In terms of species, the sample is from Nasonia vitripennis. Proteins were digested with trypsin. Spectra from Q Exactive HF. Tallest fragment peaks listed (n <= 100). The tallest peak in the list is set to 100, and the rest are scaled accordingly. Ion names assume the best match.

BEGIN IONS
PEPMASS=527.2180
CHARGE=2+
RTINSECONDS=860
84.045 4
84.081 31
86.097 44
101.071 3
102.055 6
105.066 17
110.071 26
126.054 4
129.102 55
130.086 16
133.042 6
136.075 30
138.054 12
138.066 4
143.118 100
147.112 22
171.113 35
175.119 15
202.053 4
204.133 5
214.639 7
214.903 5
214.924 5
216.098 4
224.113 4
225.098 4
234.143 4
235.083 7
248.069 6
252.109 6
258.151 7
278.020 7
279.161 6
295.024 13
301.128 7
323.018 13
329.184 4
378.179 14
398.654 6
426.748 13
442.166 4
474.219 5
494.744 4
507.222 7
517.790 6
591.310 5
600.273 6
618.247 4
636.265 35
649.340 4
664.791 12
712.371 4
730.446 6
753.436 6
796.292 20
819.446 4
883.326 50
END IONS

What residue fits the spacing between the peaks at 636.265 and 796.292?
It works out to 160.027, which fits cysteine (C) with carbamidomethylation (residue mass 160.031).

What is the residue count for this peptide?
9 residues long.

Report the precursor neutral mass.
1052.421 Da, calculated as (m/z − 1.00728) × 2.

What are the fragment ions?
- 147.112: y1
- 378.179: y3
- 507.222: y4
- 636.265: y5
- 796.292: y6
- 398.654: y6^2+
- 883.326: y7
- 442.166: y7^2+
- 171.113: b2
- 129.102: y1-18
- 130.086: y1-17
- 618.247: y5-18
- 143.118: a2
- 248.069: int. SC[Carbamidomethyl]
- 84.045: imm(E-18)
- 84.081: imm(K-17)
- 86.097: imm(L/I)
- 102.055: imm(E)
- 133.042: imm(C(cam))

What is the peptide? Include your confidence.
* GLSC[Carbamidomethyl]EEC[Carbamidomethyl]AK	90%

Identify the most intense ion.
Ion a2 is the peak at m/z 143.118: the first 2 residues (GL), charge 1+, minus CO.